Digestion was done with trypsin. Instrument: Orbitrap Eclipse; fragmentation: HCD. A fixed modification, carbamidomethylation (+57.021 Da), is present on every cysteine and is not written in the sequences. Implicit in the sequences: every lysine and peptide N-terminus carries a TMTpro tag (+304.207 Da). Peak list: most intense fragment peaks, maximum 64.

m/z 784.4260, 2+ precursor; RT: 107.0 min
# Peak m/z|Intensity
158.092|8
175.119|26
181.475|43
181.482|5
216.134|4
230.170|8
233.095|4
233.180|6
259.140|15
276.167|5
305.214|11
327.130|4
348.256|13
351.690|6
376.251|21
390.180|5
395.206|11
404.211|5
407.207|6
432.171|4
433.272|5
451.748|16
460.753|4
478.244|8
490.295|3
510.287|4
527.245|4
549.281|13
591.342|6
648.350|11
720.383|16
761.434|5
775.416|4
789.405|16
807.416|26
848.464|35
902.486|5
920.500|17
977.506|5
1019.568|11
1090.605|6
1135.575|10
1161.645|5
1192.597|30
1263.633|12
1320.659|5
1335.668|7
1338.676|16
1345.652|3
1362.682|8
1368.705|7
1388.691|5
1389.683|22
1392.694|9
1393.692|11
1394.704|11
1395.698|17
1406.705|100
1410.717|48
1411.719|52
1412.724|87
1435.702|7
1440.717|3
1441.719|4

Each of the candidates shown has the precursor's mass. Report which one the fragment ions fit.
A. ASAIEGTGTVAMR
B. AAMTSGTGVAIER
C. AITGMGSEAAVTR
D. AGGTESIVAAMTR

AGGTESIVAAMTR, option D. Totals of matched b and y ions: 3 for A, 3 for B, 4 for C and 21 for D.

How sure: 99%
Fragment ions:
175.119: y(1)
276.167: y(2)
407.207: y(3)
478.244: y(4)
549.281: y(5)
648.350: y(6)
761.434: y(7)
848.464: y(8)
977.506: y(9)
1135.575: y(11)
1192.597: y(12)
376.251: b(1)
433.272: b(2)
490.295: b(3)
591.342: b(4)
720.383: b(5)
807.416: b(6)
920.500: b(7)
1019.568: b(8)
1090.605: b(9)
1161.645: b(10)
158.092: y(1)-17
259.140: y(2)-17
390.180: y(3)-17
789.405: b(6)-18
902.486: b(7)-18
348.256: a(1)
775.416: precursor-18^2+
305.214: intact tag